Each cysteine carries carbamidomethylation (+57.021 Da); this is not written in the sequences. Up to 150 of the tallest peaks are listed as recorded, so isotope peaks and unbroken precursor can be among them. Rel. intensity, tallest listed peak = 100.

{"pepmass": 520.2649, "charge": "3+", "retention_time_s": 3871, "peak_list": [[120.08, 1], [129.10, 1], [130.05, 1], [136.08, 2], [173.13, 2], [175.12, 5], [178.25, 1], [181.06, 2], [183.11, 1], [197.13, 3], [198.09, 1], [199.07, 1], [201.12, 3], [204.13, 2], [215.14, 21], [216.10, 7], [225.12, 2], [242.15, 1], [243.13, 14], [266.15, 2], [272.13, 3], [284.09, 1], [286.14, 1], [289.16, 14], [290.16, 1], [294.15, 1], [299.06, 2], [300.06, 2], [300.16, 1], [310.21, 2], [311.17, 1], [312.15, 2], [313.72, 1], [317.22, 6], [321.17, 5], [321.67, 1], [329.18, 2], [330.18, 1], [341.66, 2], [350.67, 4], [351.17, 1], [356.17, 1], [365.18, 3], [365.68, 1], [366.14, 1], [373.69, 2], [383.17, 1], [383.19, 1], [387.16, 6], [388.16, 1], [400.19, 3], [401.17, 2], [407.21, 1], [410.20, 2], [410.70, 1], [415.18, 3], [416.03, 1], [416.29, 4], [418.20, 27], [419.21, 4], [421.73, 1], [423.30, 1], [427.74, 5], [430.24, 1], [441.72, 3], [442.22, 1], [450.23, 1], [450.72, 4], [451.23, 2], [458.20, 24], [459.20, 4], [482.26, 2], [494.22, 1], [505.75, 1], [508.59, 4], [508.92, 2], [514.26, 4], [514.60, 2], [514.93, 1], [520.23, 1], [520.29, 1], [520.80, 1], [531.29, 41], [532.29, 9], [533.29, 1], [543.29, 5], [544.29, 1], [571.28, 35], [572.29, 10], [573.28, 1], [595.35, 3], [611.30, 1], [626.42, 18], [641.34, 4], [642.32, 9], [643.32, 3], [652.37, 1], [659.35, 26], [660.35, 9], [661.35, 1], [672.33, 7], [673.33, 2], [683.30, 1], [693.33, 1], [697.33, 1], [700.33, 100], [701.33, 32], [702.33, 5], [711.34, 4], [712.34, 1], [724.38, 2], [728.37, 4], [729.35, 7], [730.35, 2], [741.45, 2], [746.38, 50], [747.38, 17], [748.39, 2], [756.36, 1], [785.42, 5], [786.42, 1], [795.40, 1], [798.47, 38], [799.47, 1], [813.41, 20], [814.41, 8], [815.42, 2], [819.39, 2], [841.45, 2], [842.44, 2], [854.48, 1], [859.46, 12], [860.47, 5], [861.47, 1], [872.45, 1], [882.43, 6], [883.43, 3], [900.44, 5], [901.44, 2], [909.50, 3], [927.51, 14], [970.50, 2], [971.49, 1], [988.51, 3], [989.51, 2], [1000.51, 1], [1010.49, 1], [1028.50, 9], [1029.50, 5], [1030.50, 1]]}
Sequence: RDN(+0.98)ALELSQLENR [98%]
Chemical formula: C63H107N21O25
Error: -1.2 ppm
Intensity explained: 82%
Cleavages seen: 11 of 12
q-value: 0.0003
Protein match: Angiopoietin-related protein 2 (ANGPTL2, Q9UKU9)
Observed mass: 1557.773 Da
Residues the ladder does not order: R1-D2
Explained peaks: 175.12 is y1, 289.16 is y2, 418.20 is y3, 531.29 is y4, 266.15 is y4^2+, 659.35 is y5, 330.18 is y5^2+, 746.38 is y6, 373.69 is y6^2+, 859.46 is y7, 430.24 is y7^2+, 988.51 is y8, 272.13 is b2, 387.16 is b3, 458.20 is b4, 571.28 is b5, 286.14 is b5^2+, 700.33 is b6, 350.67 is b6^2+, 813.41 is b7, 407.21 is b7^2+, 900.44 is b8, 450.72 is b8^2+, 1028.50 is b9, 400.19 is y3-H2O, 401.17 is y3-NH3, 641.34 is y5-H2O, 642.32 is y5-NH3, 321.17 is y5-H2O^2+, 728.37 is y6-H2O, 729.35 is y6-NH3, 365.18 is y6-NH3^2+, 841.45 is y7-H2O, 842.44 is y7-NH3, 970.50 is y8-H2O, 693.33 is y12-NH3^2+, 683.30 is b6-NH3, 341.66 is b6-H2O^2+, 795.40 is b7-H2O, 882.43 is b8-H2O, 441.72 is b8-H2O^2+, 1010.49 is b9-H2O, 505.75 is b9-H2O^2+, 543.29 is a5, 672.33 is a6, 785.42 is a7, 872.45 is a8, 1000.51 is a9, 514.26 is parent-H2O^3+, 173.13 is int LS-CO, 183.11 is int LS-H2O, 198.09 is int SQ-H2O, 201.12 is int LS, 215.14 is int LE-CO, 216.10 is int SQ, 225.12 is int LE-H2O, 242.15 is int QL, 243.13 is int LE, 300.16 is int N(+0.98)AL, 311.17 is int LSQ-H2O, 329.18 is int LSQ, 415.18 is int DN(+0.98)AL, 290.16 is y2 iso1, 321.67 is y5-H2O^2+ iso1, 351.17 is b6^2+ iso1, 365.68 is y6-NH3^2+ iso1, 388.16 is b3 iso1, 419.21 is y3 iso1, 442.22 is b8-H2O^2+ iso1, 451.23 is b8^2+ iso1, 459.20 is b4 iso1, 514.60 is parent-H2O^3+ iso1, 514.93 is parent-H2O^3+ iso2, 532.29 is y4 iso1, 533.29 is y4 iso2, 544.29 is a5 iso1, 572.29 is b5 iso1, 573.28 is b5 iso2, 643.32 is y5-NH3 iso1, 660.35 is y5 iso1, 661.35 is y5 iso2, 673.33 is a6 iso1, 701.33 is b6 iso1, 702.33 is b6 iso2, 730.35 is y6-NH3 iso1, 747.38 is y6 iso1, 748.39 is y6 iso2, 786.42 is a7 iso1, 814.41 is b7 iso1, 815.42 is b7 iso2, 860.47 is y7 iso1, 861.47 is y7 iso2, 883.43 is b8-H2O iso1, 901.44 is b8 iso1, 971.49 is y8-H2O iso1, 989.51 is y8 iso1, 1029.50 is b9 iso1, 1030.50 is b9 iso2

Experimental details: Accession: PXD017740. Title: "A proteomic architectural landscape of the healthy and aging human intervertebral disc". Sample origin: Homo sapiens. Spatial proteomics of human lumbar intervertebral discs from a young and an aged cadaver, sampling 11 locations (outer and inner annulus fibrosus, nucleus pulposus and transition zone) across three disc levels to build a reference proteome and describe age-related changes. Sample conditions: material: intervertebral disc; extract: 4M guanidine hydrochloride extract, tryptic peptides; fraction: high pH reversed-phase fraction 2. Protease for the digest: trypsin. Which instrument and fragmentation? Orbitrap Fusion Lumos and HCD.